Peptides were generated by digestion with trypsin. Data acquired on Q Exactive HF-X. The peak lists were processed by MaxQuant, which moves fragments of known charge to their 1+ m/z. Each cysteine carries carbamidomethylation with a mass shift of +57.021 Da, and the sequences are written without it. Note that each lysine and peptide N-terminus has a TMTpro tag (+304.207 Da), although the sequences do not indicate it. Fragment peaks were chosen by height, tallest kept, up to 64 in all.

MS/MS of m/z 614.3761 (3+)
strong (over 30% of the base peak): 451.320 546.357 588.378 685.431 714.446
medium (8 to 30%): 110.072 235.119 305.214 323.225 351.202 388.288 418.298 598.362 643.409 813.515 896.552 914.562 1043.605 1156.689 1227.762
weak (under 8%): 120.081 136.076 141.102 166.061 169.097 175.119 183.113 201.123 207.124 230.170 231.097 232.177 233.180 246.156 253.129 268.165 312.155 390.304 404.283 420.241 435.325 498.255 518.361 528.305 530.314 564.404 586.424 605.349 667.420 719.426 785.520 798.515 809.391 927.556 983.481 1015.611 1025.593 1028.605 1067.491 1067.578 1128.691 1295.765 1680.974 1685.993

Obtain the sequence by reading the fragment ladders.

Charge 3+ and m/z 614.3761 put the neutral mass of the precursor at 1840.106 Da.

y-ion ladder, read starting at the C-terminus, from H2O plus a proton (19.018):
y1 451.320: +432.302 = K(+304.21)
y2 588.378: +137.058 = H
y3 685.431: +97.053 = P
y4 798.515: +113.084 = L/I
y5 927.556: +129.041 = E
y6 1028.605: +101.049 = T
y 1295.765: +267.160 = a gap of unknown composition
MH+ - last y ion: 545.35 = tentatively L/I + Q, after taking off the terminal +304.21, order unknown

The b-ion series, read from the N-terminus, with a start of 1.007 (one proton):
b1 418.298: +417.291 = L/I with the terminal +304.21
b2 546.357: +128.059 = Q
b3 643.409: +97.052 = P
b4 714.446: +71.037 = A
b5 813.515: +99.069 = V
b6 914.562: +101.047 = T
b7 1043.605: +129.043 = E
b8 1156.689: +113.084 = L/I
MH+ - H2O - last b ion: 666.41 = a gap of unknown composition

The peptide in the match is IQPAVTELPHK, at 1840.107 Da by calculation. The ladders do not distinguish L from I.

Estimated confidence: 0.99
Peaks accounted for:
mz,ion
451.32,y1
588.38,y2
685.43,y3
798.52,y4
927.56,y5
1028.61,y6
1295.77,y9
418.30,b1
546.36,b2
643.41,b3
714.45,b4
813.52,b5
914.56,b6
1043.61,b7
1156.69,b8
667.42,y3-H2O
896.55,b6-H2O
1025.59,b7-H2O
390.30,a1
518.36,a2
785.52,a5
1015.61,a7
1128.69,a8
141.10,internal-PA-CO
169.10,internal-PA
183.11,internal-VT-H2O
201.12,internal-VT
207.12,internal-PH-CO
231.10,internal-TE
235.12,internal-PH
268.17,internal-PAV
498.26,internal-PAVTE
110.07,imm H
305.21,intact tag